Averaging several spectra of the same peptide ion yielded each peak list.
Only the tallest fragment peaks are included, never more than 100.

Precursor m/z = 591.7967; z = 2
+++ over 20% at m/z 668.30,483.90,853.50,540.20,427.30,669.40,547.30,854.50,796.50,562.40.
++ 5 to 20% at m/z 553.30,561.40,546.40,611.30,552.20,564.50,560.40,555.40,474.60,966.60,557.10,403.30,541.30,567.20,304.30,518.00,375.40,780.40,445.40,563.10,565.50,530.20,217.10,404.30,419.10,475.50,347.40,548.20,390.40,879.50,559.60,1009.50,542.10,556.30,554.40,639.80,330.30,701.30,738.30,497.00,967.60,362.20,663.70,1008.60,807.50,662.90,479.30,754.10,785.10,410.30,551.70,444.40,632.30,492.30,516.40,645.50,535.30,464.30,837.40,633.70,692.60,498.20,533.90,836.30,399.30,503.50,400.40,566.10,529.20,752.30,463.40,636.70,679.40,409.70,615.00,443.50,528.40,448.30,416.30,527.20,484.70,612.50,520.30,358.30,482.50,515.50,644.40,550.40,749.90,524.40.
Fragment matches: {"217.10": "b2", "304.30": "y2", "330.30": "b3", "403.30": "y3", "427.30": "y8(2+)", "483.90": "y9(2+)", "515.50": "b5", "540.20": "y4", "541.30": "y4 13C", "555.40": "b6-NH3", "611.30": "y5", "668.30": "y6", "669.40": "y6 13C", "780.40": "b8", "796.50": "y7", "853.50": "y8", "854.50": "y8 13C", "879.50": "b9", "966.60": "y9", "967.60": "y9 13C", "1008.60": "b10"}
Peptide: SELGQGAHVER (99%)
Molecular formula: C48H79N17O18
Calculated monoisotopic mass: 1181.5789 Da
Cleavages seen: 9 of 10
Residues whose order the peaks leave open: S1-E2

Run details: The biological material was derived from Escherichia coli. MS2 fragmentation method: CID. Fragment masses are of low resolution, good to about 0.5 m/z.